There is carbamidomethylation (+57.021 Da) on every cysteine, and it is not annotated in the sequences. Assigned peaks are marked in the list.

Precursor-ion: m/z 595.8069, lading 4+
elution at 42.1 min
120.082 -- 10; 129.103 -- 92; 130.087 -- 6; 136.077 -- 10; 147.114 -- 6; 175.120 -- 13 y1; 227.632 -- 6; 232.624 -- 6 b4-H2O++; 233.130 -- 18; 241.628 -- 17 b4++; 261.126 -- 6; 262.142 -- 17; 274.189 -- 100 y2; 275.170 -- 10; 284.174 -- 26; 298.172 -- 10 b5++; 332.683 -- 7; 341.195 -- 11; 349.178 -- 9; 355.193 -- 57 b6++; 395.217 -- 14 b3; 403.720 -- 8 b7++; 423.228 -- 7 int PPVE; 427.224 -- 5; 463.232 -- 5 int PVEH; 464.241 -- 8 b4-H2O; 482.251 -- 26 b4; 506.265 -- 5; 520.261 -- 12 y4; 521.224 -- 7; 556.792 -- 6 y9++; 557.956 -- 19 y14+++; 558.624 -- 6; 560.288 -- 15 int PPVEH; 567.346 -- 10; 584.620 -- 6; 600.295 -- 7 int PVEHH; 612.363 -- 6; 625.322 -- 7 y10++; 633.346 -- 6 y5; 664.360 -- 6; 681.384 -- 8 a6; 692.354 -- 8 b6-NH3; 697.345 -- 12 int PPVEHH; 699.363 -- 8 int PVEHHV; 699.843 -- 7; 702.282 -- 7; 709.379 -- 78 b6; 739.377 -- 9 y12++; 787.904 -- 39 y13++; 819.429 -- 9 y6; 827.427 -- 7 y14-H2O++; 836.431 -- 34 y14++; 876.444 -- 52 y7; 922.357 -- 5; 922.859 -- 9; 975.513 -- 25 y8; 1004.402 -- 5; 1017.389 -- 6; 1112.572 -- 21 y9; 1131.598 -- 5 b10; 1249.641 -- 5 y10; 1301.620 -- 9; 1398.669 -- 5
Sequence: TRHSLNPPVEHHVGWIMDVR (0.99)
Formula: C105H162N34O28S | Calculated mass: 2379.2019 Da | Share of listed intensity explained: 66% | Cleavages seen: 15 of 19 | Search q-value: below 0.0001 | Source protein: La-related protein 1-like (LOC113508673, A0A7E5X2W4) | Residues: 976-995 | Observed mass: 2379.198 Da | Residues whose order the peaks leave open: T1-H3, V9-E10, M17-D18

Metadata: The sample derives from Trichoplusia ni. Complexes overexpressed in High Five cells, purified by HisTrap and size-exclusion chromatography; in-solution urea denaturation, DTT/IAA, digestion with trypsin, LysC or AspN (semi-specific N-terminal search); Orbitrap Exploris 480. Sample conditions: strain: High Five cells; material: purified recombinant human UBR4/KCMF1/CALM1 complex with copurified insect proteins; extract: HisTrap affinity and size-exclusion purification. Enzyme used for proteolysis: trypsin. Setup: Orbitrap Exploris 480, HCD.